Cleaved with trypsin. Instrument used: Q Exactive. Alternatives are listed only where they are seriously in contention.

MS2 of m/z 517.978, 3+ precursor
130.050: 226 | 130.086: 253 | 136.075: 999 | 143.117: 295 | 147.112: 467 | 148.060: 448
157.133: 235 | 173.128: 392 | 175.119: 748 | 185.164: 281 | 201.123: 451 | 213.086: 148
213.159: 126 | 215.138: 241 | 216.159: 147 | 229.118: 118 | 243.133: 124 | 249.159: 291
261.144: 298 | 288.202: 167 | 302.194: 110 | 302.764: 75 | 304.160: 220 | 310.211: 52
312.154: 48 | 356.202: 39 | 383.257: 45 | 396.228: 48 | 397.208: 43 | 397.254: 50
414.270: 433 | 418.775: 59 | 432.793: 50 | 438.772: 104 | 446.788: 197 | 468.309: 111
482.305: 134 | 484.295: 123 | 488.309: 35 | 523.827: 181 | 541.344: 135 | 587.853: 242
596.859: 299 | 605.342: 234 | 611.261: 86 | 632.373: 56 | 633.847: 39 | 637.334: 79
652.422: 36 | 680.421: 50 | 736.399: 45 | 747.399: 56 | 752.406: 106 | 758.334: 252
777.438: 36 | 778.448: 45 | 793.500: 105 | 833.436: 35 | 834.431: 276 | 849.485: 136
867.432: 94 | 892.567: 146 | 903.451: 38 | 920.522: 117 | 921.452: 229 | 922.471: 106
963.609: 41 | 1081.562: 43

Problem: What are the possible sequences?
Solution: RQAKPVIVATQVLE
Estimated probability: 99%

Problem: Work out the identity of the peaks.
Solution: 130.050 is y1-H2O | 148.060 is y1 | 243.133 is y2-H2O | 261.144 is y2 | 310.211 is internal-PVI | 356.202 is b3 | 397.254 is b7++ | 446.788 is b8++ | 482.305 is b9++ | 484.295 is b4 | 523.827 is b10-H2O++ | 587.853 is b11-H2O++ | 596.859 is b11++ | 652.422 is a6 | 680.421 is b6 | 793.500 is b7 | 892.567 is b8 | 963.609 is b9

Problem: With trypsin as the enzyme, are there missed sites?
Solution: The enzyme failed to cut after R1, giving a count of 1.